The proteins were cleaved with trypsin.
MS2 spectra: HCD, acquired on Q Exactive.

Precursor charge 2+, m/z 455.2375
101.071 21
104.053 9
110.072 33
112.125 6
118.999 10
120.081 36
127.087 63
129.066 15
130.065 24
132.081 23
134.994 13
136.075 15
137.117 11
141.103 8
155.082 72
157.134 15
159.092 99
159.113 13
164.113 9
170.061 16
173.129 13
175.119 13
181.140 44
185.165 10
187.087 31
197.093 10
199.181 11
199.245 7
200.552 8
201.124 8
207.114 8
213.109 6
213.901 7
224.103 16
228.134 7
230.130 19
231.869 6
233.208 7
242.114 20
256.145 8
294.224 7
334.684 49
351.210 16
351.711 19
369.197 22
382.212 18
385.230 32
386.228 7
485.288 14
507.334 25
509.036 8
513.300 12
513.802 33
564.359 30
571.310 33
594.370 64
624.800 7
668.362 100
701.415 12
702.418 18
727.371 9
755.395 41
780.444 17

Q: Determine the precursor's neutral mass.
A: 908.460 Da, i.e. (m/z − 1.00728) × 2.

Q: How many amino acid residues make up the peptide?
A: The peptide has 8 residues.

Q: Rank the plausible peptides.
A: GPSPWGFR[+6.0201]
Match probability: 99%
Other contenders: nothing close

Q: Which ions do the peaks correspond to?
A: 120.081 imm. F, 127.087 a2, 155.082 b2, 159.092 imm. W, 164.113 y1-17, 181.140 y1, 224.103 b3-18, 242.114 b3, 334.684 y5(2+), 369.197 y6-18(2+), 385.230 y3, 571.310 y4, 668.362 y5, 755.395 y6